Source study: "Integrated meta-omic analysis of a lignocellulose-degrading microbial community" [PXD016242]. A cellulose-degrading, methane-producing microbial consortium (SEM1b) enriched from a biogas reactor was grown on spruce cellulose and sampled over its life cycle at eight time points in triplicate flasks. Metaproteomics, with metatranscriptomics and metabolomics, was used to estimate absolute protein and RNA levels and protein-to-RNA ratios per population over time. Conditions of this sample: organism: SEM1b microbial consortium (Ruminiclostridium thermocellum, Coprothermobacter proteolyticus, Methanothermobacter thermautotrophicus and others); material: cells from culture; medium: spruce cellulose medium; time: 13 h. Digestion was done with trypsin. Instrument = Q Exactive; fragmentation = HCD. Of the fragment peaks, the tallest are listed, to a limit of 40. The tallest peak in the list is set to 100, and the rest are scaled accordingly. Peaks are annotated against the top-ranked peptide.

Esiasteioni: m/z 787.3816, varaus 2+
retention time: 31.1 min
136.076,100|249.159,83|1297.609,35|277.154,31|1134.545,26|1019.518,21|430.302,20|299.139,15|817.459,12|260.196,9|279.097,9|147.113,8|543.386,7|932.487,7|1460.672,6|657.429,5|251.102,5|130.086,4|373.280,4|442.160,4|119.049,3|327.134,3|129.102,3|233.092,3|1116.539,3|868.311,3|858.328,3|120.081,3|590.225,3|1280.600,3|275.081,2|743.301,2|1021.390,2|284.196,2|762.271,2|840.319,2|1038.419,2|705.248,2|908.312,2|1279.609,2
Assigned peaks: {"147.113": "y1 +K", "260.196": "y2 +L", "373.280": "y3 +L", "430.302": "y4 +G", "543.386": "y5 +L", "657.429": "y6 +N", "817.459": "y7 +C(cam)", "932.487": "y8 +D", "1019.518": "y9 +S", "1134.545": "y10 +D", "1297.609": "y11 +Y", "1460.672": "y12 +Y", "277.154": "b2 +IY", "129.102": "y1-H2O", "130.086": "y1-NH3", "1116.539": "y10-H2O", "1279.609": "y11-H2O", "249.159": "a2", "251.102": "int YD-CO", "275.081": "int C(cam)N", "279.097": "int YD", "284.196": "int LGL", "299.139": "int YY-CO", "327.134": "int YY", "442.160": "int YYD", "136.076": "imm Y"}
Proposed peptide: IYYDSDC(cam)NLGLLK (confidence 99%)
Mods: carbamidomethylation on C7 | Molecular formula: C70H108N16O23S | Theoretical neutral mass: 1572.7494 Da | Error: -0.5 ppm | Cleavages seen: 12 of 12 | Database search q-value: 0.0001 | Source protein: Ketol-acid reductoisomerase (NADP(+)) (ilvC, A3DIE1) | Position in protein: 4-16 | Observed mass: 1572.749 Da